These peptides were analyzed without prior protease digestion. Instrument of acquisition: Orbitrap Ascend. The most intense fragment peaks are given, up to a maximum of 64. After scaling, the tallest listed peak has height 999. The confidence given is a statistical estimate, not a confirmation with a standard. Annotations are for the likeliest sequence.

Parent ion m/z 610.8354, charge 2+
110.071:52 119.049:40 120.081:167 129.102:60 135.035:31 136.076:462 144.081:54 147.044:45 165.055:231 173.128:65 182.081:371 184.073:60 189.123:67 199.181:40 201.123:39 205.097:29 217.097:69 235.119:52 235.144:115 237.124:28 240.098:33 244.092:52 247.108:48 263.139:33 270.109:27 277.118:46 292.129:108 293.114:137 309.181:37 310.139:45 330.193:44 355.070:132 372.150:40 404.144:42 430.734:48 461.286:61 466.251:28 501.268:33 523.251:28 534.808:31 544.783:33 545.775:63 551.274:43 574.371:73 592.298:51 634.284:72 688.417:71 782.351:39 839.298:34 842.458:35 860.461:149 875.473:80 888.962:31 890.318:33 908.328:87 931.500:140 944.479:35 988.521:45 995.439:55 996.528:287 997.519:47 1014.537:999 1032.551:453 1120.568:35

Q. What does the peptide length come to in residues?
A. 12 amino acid residues.

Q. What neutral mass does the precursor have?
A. It is 1219.656 Da, since (m/z − 1.00728) × 2 gives that value.

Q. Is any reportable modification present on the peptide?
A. No reportable modification.

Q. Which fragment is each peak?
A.
* 189.123 = y2
* 235.119 = b2
* 461.286 = b4
* 574.371 = b5
* 688.417 = b6
* 860.461 = b8
* 430.734 = b8++
* 931.500 = b9
* 466.251 = b9++
* 1032.551 = b10
* 330.193 = b3-H2O
* 842.458 = b8-H2O
* 1014.537 = b10-H2O
* 244.092 = internal GDA
* 110.071 = H immonium

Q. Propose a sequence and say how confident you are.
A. HPLLLNGDATVA (prob. 0.99)

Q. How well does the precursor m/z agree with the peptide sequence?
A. Computed m/z 610.8353, giving +0.1 ppm error.